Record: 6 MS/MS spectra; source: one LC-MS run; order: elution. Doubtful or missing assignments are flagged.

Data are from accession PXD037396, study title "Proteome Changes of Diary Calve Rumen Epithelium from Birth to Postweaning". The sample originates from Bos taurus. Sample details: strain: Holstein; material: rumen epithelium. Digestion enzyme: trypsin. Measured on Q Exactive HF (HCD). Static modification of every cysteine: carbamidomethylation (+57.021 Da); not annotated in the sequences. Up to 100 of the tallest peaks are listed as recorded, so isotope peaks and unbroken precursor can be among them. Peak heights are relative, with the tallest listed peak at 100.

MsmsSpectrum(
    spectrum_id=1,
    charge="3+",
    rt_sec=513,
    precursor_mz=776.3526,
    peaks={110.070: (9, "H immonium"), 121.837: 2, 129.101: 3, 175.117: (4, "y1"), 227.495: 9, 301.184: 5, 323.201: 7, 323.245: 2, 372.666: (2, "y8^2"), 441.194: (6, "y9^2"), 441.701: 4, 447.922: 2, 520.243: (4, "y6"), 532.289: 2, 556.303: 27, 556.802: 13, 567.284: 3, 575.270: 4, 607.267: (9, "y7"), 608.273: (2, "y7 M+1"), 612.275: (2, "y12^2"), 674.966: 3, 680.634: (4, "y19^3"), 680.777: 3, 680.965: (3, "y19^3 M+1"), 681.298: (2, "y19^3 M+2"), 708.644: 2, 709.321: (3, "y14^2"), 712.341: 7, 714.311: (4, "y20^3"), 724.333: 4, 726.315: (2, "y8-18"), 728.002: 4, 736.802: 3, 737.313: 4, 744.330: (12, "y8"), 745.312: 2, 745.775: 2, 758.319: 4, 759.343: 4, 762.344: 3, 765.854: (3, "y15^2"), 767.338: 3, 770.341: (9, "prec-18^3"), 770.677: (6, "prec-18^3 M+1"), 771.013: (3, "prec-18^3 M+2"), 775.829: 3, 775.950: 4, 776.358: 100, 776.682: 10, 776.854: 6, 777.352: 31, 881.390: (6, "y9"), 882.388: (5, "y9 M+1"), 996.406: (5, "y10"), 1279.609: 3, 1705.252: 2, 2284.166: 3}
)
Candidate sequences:
1. VSTHDQELGHLNN(deam)HHSGGGSSR (0.85)
2. VSTHDQELGHLN(deam)NHHSGGGSSR (0.05)
The fragments leave the site open.
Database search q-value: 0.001

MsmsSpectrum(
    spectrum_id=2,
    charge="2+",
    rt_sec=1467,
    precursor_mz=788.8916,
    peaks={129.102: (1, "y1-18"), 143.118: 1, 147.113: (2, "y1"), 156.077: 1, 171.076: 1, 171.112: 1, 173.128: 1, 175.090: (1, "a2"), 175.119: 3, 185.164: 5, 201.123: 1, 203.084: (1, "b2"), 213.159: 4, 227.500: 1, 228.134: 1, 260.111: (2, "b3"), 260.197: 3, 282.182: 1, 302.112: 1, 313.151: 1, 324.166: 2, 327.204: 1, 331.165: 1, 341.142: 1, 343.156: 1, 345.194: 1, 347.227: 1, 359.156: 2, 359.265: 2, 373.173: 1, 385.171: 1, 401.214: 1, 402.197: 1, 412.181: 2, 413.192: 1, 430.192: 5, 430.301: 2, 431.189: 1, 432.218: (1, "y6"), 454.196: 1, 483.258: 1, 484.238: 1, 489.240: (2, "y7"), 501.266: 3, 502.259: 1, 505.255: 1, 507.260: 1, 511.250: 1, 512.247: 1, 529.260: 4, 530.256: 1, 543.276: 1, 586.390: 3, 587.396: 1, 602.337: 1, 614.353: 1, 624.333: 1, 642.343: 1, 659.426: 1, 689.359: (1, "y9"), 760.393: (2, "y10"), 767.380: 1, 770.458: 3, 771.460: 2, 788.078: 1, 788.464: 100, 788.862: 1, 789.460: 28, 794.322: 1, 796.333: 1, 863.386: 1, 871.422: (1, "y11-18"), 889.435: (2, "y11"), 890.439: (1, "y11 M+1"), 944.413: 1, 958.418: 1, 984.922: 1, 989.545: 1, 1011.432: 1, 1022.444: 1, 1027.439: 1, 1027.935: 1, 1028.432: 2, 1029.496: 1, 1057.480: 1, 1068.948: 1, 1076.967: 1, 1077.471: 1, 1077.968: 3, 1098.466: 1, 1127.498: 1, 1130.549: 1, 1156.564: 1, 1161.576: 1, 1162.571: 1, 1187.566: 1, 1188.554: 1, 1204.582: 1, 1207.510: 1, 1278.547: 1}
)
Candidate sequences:
1. MAGIGTREASLGGGGGGK isolated at M+1 (0.80)
2. anything else (0.20)

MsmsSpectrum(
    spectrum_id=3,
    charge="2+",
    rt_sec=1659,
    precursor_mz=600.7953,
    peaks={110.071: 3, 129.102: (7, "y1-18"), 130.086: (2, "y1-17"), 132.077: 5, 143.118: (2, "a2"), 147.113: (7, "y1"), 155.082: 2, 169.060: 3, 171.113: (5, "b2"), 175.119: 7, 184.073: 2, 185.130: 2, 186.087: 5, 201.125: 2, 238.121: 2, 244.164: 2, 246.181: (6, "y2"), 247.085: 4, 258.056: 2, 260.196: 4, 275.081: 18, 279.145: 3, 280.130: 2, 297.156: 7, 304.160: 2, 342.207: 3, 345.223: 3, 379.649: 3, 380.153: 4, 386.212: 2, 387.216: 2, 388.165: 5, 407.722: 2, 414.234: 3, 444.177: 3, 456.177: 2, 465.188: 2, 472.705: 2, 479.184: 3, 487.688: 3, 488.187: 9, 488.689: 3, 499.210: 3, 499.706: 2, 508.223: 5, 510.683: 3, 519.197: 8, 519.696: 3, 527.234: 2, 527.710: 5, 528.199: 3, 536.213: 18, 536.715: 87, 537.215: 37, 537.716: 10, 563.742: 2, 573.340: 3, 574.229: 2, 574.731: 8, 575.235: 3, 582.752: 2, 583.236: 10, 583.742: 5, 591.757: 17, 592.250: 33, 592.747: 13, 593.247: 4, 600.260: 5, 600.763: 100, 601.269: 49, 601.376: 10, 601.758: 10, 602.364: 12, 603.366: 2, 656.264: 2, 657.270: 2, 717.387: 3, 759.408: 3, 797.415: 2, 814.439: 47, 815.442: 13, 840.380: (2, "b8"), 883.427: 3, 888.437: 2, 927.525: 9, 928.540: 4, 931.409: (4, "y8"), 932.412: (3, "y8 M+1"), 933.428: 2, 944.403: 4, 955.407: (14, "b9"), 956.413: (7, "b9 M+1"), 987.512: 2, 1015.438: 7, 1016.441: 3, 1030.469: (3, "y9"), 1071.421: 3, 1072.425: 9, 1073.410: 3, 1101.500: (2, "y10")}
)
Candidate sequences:
1. VAVAQFSDDVK with a sodium ion in place of a proton (+21.982 Da) (unlocalised) (0.40)
2. anything else (0.60)

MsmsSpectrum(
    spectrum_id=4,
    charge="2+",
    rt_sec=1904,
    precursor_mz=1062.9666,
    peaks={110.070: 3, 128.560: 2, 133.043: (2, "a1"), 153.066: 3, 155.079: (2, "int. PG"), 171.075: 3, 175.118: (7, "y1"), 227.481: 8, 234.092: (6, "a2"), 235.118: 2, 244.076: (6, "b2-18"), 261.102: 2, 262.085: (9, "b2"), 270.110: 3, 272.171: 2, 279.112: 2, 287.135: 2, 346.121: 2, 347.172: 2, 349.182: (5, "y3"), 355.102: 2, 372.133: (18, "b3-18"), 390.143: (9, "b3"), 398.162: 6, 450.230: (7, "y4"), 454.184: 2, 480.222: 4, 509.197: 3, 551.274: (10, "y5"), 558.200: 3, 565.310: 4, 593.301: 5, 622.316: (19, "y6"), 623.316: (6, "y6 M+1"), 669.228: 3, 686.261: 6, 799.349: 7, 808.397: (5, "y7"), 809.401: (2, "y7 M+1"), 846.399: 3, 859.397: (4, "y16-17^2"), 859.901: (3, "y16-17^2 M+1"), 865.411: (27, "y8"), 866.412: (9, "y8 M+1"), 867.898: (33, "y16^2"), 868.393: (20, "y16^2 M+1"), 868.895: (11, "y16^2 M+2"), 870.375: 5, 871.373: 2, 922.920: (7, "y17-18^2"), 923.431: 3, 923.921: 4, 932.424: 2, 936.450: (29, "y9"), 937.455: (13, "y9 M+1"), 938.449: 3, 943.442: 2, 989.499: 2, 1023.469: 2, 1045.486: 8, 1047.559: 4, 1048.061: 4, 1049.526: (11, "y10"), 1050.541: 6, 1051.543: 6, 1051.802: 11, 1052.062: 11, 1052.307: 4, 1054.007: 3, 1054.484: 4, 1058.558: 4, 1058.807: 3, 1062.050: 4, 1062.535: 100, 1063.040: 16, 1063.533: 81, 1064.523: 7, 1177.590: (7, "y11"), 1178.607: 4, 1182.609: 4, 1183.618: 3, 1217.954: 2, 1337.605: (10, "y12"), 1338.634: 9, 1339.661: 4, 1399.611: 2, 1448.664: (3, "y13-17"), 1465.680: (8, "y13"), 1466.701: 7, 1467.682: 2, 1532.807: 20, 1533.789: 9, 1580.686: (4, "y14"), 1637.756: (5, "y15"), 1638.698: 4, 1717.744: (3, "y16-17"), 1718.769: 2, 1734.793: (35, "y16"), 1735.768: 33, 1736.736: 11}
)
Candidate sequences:
1. CTQPGDQCQIAGWATTSSR isolated at M+1 (0.99)
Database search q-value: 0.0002

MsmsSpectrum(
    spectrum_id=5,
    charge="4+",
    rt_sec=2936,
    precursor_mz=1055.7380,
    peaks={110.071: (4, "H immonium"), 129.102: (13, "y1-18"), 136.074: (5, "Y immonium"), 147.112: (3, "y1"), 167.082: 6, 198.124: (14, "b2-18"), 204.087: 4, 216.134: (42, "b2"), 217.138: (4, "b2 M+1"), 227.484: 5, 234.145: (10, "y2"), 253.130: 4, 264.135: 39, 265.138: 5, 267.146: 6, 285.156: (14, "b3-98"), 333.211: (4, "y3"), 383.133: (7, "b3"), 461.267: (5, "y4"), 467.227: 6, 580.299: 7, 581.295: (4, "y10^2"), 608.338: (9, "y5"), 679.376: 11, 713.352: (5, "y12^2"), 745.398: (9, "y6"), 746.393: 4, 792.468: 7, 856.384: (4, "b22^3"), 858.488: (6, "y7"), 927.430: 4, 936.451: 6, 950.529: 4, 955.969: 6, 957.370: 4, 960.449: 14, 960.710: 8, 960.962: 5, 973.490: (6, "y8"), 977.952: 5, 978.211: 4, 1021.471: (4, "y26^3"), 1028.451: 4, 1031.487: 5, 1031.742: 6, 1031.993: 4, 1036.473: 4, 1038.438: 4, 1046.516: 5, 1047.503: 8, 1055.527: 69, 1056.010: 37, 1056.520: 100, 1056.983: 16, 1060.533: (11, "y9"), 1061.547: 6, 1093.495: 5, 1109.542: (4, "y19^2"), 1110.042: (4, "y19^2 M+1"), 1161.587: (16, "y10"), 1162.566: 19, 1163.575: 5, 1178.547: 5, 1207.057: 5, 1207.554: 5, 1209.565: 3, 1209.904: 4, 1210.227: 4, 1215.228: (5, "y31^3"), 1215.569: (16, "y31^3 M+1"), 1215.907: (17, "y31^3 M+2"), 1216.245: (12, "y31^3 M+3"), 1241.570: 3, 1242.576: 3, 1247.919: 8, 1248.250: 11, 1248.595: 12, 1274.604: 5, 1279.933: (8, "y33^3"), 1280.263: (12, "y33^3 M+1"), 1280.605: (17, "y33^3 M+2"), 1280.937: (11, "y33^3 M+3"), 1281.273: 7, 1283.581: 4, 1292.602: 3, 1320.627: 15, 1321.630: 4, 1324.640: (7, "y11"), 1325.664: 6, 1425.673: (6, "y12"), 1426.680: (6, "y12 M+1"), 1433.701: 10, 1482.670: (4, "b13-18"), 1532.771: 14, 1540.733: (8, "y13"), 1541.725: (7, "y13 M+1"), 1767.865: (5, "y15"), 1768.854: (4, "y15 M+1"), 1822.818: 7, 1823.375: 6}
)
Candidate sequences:
1. SKS(ph)PPPPEEEVKDEEEDHTLVNLDTYTSDLHFQVSK (0.35)
2. S(ph)KSPPPPEEEVKDEEEDHTLVNLDTYTSDLHFQVSK (0.15)
3. anything else (0.50)
The fragments leave the site open.

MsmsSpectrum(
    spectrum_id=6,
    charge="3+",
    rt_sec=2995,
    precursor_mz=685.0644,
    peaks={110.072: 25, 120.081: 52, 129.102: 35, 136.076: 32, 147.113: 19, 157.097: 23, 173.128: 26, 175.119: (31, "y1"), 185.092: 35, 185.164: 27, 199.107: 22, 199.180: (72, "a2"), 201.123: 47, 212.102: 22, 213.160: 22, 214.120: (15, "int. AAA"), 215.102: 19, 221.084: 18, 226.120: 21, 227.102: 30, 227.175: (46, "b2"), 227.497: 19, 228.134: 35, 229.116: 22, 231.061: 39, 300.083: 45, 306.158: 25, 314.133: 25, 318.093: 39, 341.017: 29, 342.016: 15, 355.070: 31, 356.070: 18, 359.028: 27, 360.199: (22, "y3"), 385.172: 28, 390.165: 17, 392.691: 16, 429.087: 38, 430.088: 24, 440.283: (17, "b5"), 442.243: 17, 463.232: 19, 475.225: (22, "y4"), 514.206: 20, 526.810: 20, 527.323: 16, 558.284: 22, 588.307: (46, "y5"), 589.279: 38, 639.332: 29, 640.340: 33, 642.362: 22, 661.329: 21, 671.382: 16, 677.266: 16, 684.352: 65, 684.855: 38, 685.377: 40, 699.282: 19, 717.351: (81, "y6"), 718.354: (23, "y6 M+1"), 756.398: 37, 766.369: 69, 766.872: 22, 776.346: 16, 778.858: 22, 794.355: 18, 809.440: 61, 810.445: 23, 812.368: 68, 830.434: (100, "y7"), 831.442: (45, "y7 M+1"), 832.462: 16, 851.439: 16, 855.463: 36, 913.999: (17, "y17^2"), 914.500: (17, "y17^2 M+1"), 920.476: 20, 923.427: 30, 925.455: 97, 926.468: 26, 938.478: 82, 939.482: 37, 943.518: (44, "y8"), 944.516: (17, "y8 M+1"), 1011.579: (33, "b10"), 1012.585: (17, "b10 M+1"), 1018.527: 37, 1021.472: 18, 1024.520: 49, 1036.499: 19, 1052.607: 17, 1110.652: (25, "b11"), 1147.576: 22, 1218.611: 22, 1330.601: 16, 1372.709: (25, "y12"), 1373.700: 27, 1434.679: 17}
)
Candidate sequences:
1. ILAAAIKN(deam)SQVILEIDNAR (0.75)
2. ILAAAIKNSQ(deam)VILEIDNAR (0.20)
The fragments leave the site open.